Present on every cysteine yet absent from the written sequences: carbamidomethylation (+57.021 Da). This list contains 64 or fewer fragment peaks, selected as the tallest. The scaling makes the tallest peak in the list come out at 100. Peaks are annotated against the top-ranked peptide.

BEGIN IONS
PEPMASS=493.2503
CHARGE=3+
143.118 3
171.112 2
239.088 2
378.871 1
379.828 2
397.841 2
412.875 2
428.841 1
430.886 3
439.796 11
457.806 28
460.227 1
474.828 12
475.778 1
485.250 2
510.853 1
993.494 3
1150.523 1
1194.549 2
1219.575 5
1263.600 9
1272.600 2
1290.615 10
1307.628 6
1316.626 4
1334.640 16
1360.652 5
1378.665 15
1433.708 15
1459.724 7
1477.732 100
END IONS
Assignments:
ion	m/z
a2	143.118
b2	171.112
y12+++	460.227
y3	485.250
b10	993.494
y10	1194.549
y11	1307.628
y12-H2O	1360.652
y12	1378.665
p	1477.732
Call: VALTGLTVAEYFR and a calcium ion in place of two protons (+37.947 Da), position not fixed by the fragments (toss-up)
Observed mass: 1476.729 Da

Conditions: Sample: Homo sapiens. Conditions of this sample: strain: Jurkat T cells with Raji B cells; material: cell lysate; extract: Strep-Tactin affinity purification of PD-1 complexes. Protease used: trypsin. Data acquired on Orbitrap Fusion Lumos. Processing: isotope clusters collapsed and converted to charge 1; other peaks left as measured.